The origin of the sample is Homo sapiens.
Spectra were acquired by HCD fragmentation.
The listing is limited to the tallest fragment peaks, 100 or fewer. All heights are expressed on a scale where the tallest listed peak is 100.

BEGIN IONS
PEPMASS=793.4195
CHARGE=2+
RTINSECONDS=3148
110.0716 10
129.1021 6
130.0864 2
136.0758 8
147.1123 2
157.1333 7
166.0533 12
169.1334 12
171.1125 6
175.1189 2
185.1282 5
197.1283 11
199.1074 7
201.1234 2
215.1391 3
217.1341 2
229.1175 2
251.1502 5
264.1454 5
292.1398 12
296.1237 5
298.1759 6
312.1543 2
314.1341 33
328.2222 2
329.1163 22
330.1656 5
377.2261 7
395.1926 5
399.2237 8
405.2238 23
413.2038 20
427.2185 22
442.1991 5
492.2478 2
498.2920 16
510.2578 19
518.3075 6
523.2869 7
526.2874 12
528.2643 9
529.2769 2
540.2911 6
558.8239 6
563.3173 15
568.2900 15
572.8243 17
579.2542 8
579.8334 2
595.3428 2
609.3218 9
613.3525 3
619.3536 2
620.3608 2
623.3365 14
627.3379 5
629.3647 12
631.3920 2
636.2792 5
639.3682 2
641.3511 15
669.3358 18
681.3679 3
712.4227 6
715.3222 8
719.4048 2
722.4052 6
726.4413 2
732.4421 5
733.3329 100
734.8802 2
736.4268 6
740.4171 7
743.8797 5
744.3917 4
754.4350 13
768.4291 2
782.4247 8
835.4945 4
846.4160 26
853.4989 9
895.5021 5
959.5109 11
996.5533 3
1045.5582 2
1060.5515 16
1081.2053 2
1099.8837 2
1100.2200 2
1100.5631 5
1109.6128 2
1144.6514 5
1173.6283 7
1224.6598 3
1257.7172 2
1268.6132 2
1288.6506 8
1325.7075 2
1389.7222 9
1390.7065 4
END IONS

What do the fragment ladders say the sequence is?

The precursor at m/z 793.4195, charge 2+, has a neutral mass of 1584.824 Da.

y-ion ladder, read starting at the C-terminus, from H2O plus a proton (19.018):
y1 166.0533: +147.0355 = M(+15.99)
y2 329.1163: +163.0630 = Y
y3 442.1991: +113.0828 = L/I
y4 579.2542: +137.0551 = H
y5 636.2792: +57.0250 = G
y6 733.3329: +97.0537 = P
y7 846.4160: +113.0831 = L/I
y8 959.5109: +113.0949 = L/I
y9 1060.5515: +101.0406 = T
y10 1173.6283: +113.0768 = L/I
y11 1288.6506: +115.0223 = D
Gap between the last y ion and the whole peptide (MH+): 297.18 = a stretch of undetermined residues

b series, reading in from the N-terminus, initial value a proton (1.007):
b2 197.1283: +196.1210 = possibly P + V
b3 298.1759: +101.0476 = T
b4 413.2038: +115.0279 = D
b5 526.2874: +113.0836 = L/I
b6 627.3379: +101.0505 = T
b7 740.4171: +113.0792 = L/I
b8 853.4989: +113.0818 = L/I
b(n) 1144.6514: +291.1525 = possibly K + Y
b(n) 1257.7172: +113.0658 = L/I
Last b ion to whole peptide (MH+, less water): 310.10 = possibly M(+15.99) + Y

Reading, N- to C-terminus: [196.1210 Da]TDLTLLPGHLYM(+15.99) (unresolved stretches are given as masses). L stands for leucine or isoleucine, which have the same mass.

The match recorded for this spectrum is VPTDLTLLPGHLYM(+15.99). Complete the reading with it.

- VP: calculated 196.121, observed 196.1210
Its calculated mass is 1584.822 Da, and the precursor gives 1584.824.

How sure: 0.99
Assignments:
y(1)	166.0533
y(2)	329.1163
y(3)	442.1991
y(4)	579.2542
y(5)	636.2792
y(6)	733.3329
y(7)	846.4160
y(8)	959.5109
y(9)	1060.5515
y(10)	1173.6283
y(11)	1288.6506
y(12)	1389.7222
y(13)++	743.8797
b(2)	197.1283
b(3)	298.1759
b(4)	413.2038
b(5)	526.2874
b(6)	627.3379
b(7)	740.4171
b(8)	853.4989
b(11)	1144.6514
b(11)++	572.8243
b(12)	1257.7172
b(12)++	629.3647
y(6)-CH4SO	669.3358
y(8)-CH4SO	895.5021
y(9)-CH4SO	996.5533
y(11)-CH4SO	1224.6598
y(12)-CH4SO	1325.7075
y(13)-H2O++	734.8802
b(4)-H2O	395.1926
b(6)-H2O	609.3218
b(7)-H2O	722.4052
b(8)-H2O	835.4945
b(12)-H2O++	620.3608
a(2)	169.1334
a(5)	498.2920
a(7)	712.4227
internal-PT-CO	171.1125
internal-PT	199.1074
internal-DL-CO	201.1234
internal-LT	215.1391
internal-DL	229.1175
internal-HL	251.1502
internal-PGH	292.1398
internal-PTD-H2O	296.1237
internal-TDL-H2O	312.1543
internal-PTD	314.1341
internal-LTL	328.2222
internal-TDL	330.1656
internal-LPGH	405.2238
internal-PTDL	427.2185
internal-PTDLT	528.2643
internal-PGHLY	568.2900
internal-PTDLTL	641.3511
immonium H	110.0716
immonium Y	136.0758